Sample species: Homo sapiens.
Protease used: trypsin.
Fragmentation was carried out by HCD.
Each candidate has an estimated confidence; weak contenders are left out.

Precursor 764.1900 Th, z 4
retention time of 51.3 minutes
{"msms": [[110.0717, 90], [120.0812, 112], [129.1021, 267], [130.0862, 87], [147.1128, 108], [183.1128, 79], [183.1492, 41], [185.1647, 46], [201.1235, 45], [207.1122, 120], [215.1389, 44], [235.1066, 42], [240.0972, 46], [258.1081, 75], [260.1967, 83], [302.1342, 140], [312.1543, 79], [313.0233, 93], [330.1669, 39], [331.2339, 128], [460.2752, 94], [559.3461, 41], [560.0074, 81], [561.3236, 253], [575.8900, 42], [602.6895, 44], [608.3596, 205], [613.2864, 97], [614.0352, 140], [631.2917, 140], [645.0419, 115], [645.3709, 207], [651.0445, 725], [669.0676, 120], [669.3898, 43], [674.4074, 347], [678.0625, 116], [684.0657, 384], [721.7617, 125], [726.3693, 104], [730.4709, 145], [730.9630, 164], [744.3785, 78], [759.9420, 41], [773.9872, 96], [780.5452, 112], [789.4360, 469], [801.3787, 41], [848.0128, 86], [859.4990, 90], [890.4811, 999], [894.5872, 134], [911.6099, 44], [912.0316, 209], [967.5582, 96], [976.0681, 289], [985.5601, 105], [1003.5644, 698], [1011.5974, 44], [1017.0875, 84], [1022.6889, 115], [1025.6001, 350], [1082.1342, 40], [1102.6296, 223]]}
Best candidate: KAVRVLLNKKTAHSFEQVLTDITEAIK as its M+1 isotope [fairly confident, 90%]
Modified residues: none; Elemental formula: C137H234N38O40; Calculated monoisotopic mass: 3051.7445 Da; Bonds covered: 17 of 26; Species: Homo sapiens
Labelled peaks:
110.0717: Imm-H
120.0812: Imm-F
129.1021: y1-18
130.0862: y1-17
147.1128: y1
183.1128: b2-17
207.1122: int. SF-28
215.1389: int. LT
235.1066: int. SF
240.0972: int. EQ-18
258.1081: int. EQ
260.1967: y2
302.1342: int. TEA
312.1543: int. LTD-18
330.1669: int. LTD
331.2339: y3
460.2752: y4
561.3236: y5
575.8900: b10^2
608.3596: b16^3
651.0445: b17^3
674.4074: y6
684.0657: b18^3
721.7617: b19^3
730.4709: b13^2
773.9872: b14^2
780.5452: b7
789.4360: y7
890.4811: y8
894.5872: b8
912.0316: b16^2
967.5582: b17-17^2
976.0681: b17^2
985.5601: y9-18
1003.5644: y9
1017.0875: b18-17^2
1022.6889: b9
1025.6001: b18^2
1082.1342: b19^2
1102.6296: y10